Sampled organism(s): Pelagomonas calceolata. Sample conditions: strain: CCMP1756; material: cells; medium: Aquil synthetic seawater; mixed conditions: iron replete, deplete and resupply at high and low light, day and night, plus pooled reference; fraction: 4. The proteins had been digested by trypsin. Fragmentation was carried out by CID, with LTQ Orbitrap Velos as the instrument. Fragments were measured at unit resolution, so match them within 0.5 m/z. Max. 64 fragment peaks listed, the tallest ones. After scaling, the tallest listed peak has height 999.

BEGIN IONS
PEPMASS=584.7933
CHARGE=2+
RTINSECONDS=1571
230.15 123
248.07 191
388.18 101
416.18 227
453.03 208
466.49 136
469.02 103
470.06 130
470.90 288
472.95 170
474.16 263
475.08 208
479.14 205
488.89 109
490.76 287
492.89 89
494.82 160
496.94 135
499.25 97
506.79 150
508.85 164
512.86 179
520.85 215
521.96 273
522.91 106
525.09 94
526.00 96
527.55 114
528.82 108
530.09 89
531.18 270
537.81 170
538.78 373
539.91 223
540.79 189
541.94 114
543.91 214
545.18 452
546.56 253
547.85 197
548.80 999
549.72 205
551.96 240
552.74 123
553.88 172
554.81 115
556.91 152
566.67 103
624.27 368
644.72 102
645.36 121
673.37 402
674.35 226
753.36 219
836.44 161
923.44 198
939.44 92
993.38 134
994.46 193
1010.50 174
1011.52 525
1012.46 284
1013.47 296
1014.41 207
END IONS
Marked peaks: 624.27 is y(5), 753.36 is y(6), 416.18 is b(2), 545.18 is b(3), 673.37 is b(4), 836.44 is b(5), 923.44 is b(6), 994.46 is b(7), 388.18 is a(2), 674.35 is b(4) M+1
Top hit: [+229.1629]-GEEQYSAR [99%]
PTMs: a TMT 6/10/11-plex tag on the N-terminus
Formula: C46[13C]4H78N13[15N]O18
Calculated mass: 1167.5723 Da
Matched intensity: 19%
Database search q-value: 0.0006
Protein's organism: Pelagomonas calceolata
Neutral mass: 1167.572 Da
Stretches of unproven order: G1-E2